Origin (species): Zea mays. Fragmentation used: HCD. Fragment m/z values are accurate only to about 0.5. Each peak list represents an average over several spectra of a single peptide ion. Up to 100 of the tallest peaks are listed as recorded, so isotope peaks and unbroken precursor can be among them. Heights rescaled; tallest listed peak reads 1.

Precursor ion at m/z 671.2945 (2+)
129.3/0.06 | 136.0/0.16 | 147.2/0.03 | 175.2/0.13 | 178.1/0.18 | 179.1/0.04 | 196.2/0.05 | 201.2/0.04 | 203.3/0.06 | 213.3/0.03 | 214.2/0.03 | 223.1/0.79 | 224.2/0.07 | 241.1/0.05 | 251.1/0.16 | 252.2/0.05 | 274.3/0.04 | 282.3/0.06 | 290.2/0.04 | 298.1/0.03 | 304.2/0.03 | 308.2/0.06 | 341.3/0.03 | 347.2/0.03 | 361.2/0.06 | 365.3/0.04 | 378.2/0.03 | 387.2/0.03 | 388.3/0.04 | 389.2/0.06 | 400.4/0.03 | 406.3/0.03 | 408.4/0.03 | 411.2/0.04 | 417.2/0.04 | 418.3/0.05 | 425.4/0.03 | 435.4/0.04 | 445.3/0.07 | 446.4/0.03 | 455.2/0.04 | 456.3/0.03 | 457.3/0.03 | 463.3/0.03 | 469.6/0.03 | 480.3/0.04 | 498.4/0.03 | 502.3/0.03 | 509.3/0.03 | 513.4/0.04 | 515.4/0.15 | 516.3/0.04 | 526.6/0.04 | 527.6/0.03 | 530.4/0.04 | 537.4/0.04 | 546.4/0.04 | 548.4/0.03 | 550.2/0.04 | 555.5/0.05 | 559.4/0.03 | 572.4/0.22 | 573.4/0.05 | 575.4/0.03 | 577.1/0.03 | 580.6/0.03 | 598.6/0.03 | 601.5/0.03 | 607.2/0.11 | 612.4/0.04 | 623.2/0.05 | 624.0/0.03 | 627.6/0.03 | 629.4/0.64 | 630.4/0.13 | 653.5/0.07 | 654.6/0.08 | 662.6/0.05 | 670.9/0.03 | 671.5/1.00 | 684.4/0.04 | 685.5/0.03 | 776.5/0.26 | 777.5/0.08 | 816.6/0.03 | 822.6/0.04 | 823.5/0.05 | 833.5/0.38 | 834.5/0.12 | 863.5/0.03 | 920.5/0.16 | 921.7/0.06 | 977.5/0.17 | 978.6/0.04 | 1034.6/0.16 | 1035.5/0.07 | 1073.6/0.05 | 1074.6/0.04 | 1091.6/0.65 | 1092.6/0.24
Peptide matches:
* SYGGGSGFGGPGGER (confidence 0.99)
Formula: C56H80N18O21; Calculated mass: 1340.5745 Da; Bond coverage: 13 of 14
Peak assignments: a2 (223.1); y13 (1091.6); y7 (629.4); y9 (833.5); y8 (776.5); y13 M+1 (1092.6); y6 (572.4); y11 (977.5); Y immonium (136.0); y12 (1034.6); b2 (251.1); y10 (920.5); y5 (515.4); y1 (175.2); y7 M+1 (630.4); y9 M+1 (834.5); y8 M+1 (777.5); y12 M+1 (1035.5); b3 (308.2); y3 (361.2); y10 M+1 (921.7); y13-H2O (1073.6); y6 M+1 (573.4); y4 (418.3); b3-H2O (290.2); b4 (365.3); y7-NH3 (612.4); y5 M+1 (516.3); y11 M+1 (978.6); y2 (304.2); b6 (509.3); b4-H2O (347.2); b7-H2O (548.4)